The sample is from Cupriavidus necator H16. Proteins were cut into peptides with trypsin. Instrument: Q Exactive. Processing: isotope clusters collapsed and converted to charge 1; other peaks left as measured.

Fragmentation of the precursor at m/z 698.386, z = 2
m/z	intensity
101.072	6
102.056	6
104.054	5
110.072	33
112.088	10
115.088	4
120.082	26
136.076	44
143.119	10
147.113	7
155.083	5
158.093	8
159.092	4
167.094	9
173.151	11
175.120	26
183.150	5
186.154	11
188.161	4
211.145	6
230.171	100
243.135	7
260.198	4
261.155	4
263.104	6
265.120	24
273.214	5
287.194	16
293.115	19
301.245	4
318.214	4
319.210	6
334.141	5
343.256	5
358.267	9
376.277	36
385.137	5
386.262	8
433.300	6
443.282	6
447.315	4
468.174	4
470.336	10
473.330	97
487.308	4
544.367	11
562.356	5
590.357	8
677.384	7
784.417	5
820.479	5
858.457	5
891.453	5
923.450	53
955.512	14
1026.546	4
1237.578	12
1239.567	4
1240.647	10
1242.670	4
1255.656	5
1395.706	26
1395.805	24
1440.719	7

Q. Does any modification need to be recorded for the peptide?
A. Yes. Modification(s): a TMT 6/10/11-plex tag on the N-terminus and a TMT 6/10/11-plex tag on K9.

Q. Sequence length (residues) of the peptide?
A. 9 residues.

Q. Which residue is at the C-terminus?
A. It is lysine (K).

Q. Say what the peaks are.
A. 104.054: imm M; 120.082: imm F; 230.171: tag ion; 287.194: b1; 358.267: a2; 376.277: y1; 386.262: b2; 443.282: b3; 473.330: y2; 562.356: a4; 590.357: b4; 677.384: b5; 923.450: b7

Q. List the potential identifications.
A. [+229.1629]-GVGFSMDPK[+229.1629] (prob. 99%)

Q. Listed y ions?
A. y1 and y2.

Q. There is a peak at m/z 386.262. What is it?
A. At m/z 386.262: b2, corresponding to the first 2 residues (GV), charge 1+.